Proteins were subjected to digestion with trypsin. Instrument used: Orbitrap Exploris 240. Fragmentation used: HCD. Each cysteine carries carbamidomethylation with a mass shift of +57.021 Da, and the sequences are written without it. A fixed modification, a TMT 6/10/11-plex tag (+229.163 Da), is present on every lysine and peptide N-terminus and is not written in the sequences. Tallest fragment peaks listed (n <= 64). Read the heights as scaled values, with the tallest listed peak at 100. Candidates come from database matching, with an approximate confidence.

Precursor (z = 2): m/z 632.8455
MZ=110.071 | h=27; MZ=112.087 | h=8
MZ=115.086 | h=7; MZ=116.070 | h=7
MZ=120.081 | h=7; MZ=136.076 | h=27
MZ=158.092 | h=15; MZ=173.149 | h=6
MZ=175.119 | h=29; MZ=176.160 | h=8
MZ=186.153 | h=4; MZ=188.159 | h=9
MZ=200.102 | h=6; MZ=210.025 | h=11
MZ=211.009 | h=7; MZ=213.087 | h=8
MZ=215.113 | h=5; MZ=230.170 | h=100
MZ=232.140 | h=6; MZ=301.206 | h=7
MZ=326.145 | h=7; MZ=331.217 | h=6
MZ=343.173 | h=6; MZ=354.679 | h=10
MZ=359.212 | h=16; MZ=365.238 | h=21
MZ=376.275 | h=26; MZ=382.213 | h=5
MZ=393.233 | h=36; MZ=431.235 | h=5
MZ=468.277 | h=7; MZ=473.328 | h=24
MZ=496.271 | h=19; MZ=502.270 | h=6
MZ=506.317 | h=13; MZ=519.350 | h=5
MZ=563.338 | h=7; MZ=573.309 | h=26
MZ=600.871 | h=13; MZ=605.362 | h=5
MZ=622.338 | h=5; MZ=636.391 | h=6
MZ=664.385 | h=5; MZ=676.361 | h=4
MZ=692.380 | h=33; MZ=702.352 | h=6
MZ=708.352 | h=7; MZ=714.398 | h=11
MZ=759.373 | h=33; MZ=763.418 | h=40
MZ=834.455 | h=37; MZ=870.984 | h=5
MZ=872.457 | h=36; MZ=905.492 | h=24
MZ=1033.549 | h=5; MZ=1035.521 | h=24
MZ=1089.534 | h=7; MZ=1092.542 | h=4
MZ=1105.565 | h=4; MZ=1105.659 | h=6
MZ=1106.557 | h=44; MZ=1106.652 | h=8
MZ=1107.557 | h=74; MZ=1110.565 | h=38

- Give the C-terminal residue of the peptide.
  Arginine [R].

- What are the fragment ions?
  m/z 112.087: imm(R-NH3)
m/z 136.076: imm(Y)
m/z 158.092: y1-NH3
m/z 175.119: y1
m/z 200.102: AQ internal
m/z 215.113: y2-NH3
m/z 230.170: cleaved tag
m/z 232.140: y2
m/z 343.173: y3-NH3
m/z 365.238: a1
m/z 393.233: b1
m/z 431.235: y4
m/z 502.270: y5
m/z 506.317: b2
m/z 563.338: b3
m/z 573.309: y6
m/z 664.385: a4
m/z 692.380: b4
m/z 702.352: y7
m/z 759.373: y8
m/z 763.418: b5
m/z 834.455: b6
m/z 872.457: y9
m/z 905.492: b7
m/z 1033.549: b8

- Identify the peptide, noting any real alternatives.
  YLGEAAAQGR
Posterior probability: 0.99

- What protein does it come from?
  Glutaminase liver isoform, mitochondrial (Gls2, Q571F8), residues 39 to 48.

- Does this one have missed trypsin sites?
  The peptide contains none.

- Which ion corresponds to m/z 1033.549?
  For m/z 1033.549, the assignment is b8: the first 8 residues (YLGEAAAQ), charge 1+.